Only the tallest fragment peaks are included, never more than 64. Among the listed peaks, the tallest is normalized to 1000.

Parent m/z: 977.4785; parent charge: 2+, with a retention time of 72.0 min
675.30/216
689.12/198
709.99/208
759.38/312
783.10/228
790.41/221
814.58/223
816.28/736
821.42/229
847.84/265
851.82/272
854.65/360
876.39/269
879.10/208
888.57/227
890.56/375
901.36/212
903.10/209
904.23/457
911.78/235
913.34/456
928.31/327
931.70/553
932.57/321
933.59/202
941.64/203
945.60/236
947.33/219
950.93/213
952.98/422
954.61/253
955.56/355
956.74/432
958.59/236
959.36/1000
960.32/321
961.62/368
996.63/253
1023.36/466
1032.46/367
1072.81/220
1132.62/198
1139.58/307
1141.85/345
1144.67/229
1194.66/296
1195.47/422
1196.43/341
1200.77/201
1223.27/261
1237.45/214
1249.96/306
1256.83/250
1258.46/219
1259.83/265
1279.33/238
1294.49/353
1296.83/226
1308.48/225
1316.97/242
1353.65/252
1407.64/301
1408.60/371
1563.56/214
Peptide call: YGVAGVLVYTDPGDIN(+0.98)DGK [55%]
Observed mass: 1952.942 Da
Matched peaks: 759.38 -> b8, 816.28 -> y8, 1023.36 -> b10, 1032.46 -> y10, 1195.47 -> y11, 1196.43 -> y11 isotope, 1294.49 -> y12, 1407.64 -> y13, 1563.56 -> y15

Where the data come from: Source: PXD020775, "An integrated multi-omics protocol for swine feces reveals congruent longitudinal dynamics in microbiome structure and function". Material from Sus scrofa domesticus was analysed. Conditions of this sample: strain: German landrace; material: feces; health: healthy; time: day 30; extract: TRIzol protein extract, in-gel tryptic digest; fraction: gel slice 04. The digestion used trypsin. Peptides were fragmented with CID and the spectra were recorded on LTQ Orbitrap Velos. Low-resolution MS/MS; allow 0.5 m/z on fragment masses.